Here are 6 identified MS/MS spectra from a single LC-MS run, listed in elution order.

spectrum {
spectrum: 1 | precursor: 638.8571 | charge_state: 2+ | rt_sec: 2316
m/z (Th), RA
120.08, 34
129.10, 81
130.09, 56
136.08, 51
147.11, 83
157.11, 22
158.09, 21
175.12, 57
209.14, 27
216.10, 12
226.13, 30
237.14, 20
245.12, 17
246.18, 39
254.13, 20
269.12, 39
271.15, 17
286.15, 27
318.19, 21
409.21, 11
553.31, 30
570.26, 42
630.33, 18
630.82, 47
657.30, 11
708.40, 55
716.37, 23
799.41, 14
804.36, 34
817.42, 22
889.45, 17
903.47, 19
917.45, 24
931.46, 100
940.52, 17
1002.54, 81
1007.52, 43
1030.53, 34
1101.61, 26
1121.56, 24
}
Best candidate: ERPGIYTNVVK as its M+1 isotope
Assignment confidence: almost certain
PTMs: none; Monoisotopic mass: 1274.6983 Da
Matched peaks:
931.46: b8
147.11: y1
1002.54: a9
129.10: y1-H2O
130.09: y1-NH3
136.08: imm. Y
246.18: y2
269.12: b2-NH3
1030.53: b9
553.31: b5
286.15: b2
716.37: b6
817.42: b7
903.47: a8
799.41: b7-H2O
409.21: b7++

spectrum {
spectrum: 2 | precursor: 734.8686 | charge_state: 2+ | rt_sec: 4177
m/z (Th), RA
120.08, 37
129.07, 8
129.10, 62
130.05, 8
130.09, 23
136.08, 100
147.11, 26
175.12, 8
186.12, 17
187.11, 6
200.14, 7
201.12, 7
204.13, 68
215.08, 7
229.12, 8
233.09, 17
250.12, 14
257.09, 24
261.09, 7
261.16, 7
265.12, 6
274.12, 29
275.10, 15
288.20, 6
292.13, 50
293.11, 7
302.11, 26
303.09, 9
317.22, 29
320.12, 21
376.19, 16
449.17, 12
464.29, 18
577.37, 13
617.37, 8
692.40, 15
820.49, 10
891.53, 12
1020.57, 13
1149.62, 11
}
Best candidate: (ac)-NYEEAKDLFLGK
Assignment confidence: highly likely
PTMs: acetylation on the N-terminus; Monoisotopic mass: 1467.7246 Da
Matched peaks:
136.08: imm. Y
204.13: y2
129.10: y1-H2O
292.13: a2
120.08: imm. F
317.22: y3
302.11: b2-H2O
147.11: y1
130.09: y1-NH3
320.12: b2
464.29: y4
186.12: y2-H2O
376.19: int(DLF)
692.40: y6
1020.57: y9
577.37: y5
891.53: y8
449.17: b3
1149.62: y10
820.49: y7
303.09: b2-NH3
229.12: int(DL)
129.07: a1
201.12: int(DL-CO)
200.14: int(AK)
261.16: int(LF)
187.11: y2-NH3

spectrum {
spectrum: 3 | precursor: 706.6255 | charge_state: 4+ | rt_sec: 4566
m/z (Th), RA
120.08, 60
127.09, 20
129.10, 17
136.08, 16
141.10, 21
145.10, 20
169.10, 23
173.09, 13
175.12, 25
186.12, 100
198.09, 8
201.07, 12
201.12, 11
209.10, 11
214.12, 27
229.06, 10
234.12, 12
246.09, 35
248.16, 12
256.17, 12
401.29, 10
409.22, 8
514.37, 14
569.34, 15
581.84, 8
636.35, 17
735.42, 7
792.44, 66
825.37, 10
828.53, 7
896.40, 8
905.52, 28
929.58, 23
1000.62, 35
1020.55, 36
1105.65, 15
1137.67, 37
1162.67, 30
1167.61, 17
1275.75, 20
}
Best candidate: ATTDEHGLAQFSVNTIHATSNILIIR as its M+1 isotope
Assignment confidence: highly likely
PTMs: none; Monoisotopic mass: 2821.4723 Da
Matched peaks:
120.08: imm. F
1137.67: y10
1000.62: y9
175.12: y1
929.58: y8
145.10: a2
569.34: y10++
514.37: y4
173.09: b2
401.29: y3
825.37: b8
828.53: y7

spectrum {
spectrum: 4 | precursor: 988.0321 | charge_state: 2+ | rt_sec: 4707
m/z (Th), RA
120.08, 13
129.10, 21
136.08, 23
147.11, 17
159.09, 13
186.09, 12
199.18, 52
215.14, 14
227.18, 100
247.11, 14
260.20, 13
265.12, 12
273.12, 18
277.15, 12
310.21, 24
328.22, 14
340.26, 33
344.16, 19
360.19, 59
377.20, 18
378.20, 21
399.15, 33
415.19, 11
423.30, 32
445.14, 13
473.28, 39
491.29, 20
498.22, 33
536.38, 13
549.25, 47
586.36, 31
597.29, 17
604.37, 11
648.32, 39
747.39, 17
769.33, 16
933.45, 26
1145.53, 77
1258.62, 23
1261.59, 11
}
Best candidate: LLIYTILPDGEVVGDSE(me)K
Assignment confidence: highly likely
PTMs: methylation on E17; Monoisotopic mass: 1974.0561 Da
Matched peaks:
227.18: b2
1145.53: y11
360.19: int(IYT-H2O)
199.18: a2
549.25: y5
648.32: y6
399.15: int(PDGE)
340.26: b3
498.22: int(PDGEV)
586.36: b5-H2O
933.45: y9
310.21: int(TIL-H2O)
1258.62: y12
136.08: imm. Y
129.10: y1-H2O
378.20: int(IYT)
491.29: int(LIYT)
377.20: y3
147.11: y1
597.29: int(PDGEVV)
747.39: y7
328.22: int(TIL)
247.11: int(YT-H2O)
215.14: int(TI)
277.15: int(IY)
265.12: int(YT)
604.37: b5

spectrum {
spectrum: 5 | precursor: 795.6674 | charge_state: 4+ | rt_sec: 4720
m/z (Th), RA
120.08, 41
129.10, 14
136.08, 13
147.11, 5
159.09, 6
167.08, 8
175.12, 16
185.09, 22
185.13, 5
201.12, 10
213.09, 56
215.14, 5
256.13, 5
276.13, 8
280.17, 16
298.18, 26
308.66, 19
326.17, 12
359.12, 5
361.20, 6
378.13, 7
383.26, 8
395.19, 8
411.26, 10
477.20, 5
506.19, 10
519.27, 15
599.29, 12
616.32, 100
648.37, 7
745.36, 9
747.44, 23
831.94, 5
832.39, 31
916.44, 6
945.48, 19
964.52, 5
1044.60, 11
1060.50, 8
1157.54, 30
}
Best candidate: KKEVYVPSLIFQDDFVIPDISEPGTWR as its M+1 isotope
Assignment confidence: almost certain
PTMs: none; Monoisotopic mass: 3177.6387 Da
Matched peaks:
616.32: y5
213.09: int(PD)
120.08: imm. F
832.39: y7
298.18: int(PSL)
747.44: b6
185.09: int(PS)
945.48: y8
308.66: y5++
280.17: int(PSL-H2O)
175.12: y1
519.27: y4
129.10: b2++
136.08: imm. Y
326.17: int(IPD)
599.29: y5-NH3
1044.60: b9
201.12: int(SL)
411.26: int(PSLI)
506.19: int(FQDD)
745.36: y6
1060.50: y9
276.13: int(FQ)
167.08: int(PS-H2O)
378.13: int(DDF)
648.37: b5
159.09: imm. W
361.20: y2
359.12: int(QDD)
477.20: int(DDFV)
831.94: b14++
256.13: int(PGT)

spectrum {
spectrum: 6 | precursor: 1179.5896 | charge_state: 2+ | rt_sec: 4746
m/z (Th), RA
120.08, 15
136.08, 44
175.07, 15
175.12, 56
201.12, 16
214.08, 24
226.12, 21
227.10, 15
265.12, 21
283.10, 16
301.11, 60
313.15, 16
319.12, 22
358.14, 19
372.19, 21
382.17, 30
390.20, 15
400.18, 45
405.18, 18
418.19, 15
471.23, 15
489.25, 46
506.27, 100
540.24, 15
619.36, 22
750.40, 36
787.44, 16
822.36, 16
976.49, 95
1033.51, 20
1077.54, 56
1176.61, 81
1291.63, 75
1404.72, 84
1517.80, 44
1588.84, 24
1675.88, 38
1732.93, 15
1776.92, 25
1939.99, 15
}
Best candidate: SSGSVYTSAIIDVTPEMLPSFR as its M+1 isotope
Assignment confidence: almost certain
PTMs: none; Monoisotopic mass: 2356.1621 Da
Matched peaks:
506.27: y4
976.49: y8
1404.72: y12
1176.61: y10
1291.63: y11
301.11: b4-H2O
1077.54: y9
175.12: y1
489.25: y4-NH3
400.18: b5-H2O
1517.80: y13
136.08: imm. Y
1675.88: y15
750.40: y6
1776.92: y16
214.08: b3-H2O
1588.84: y14
619.36: y5
319.12: b4
265.12: int(YT)
358.14: int(PEM)
201.12: int(VT)
822.36: b9-H2O
418.19: b5
390.20: a5
227.10: int(PE)
175.07: b2
120.08: imm. F
1939.99: y17
471.23: int(PEML)

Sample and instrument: Enzyme: trypsin. Spectra from Q Exactive.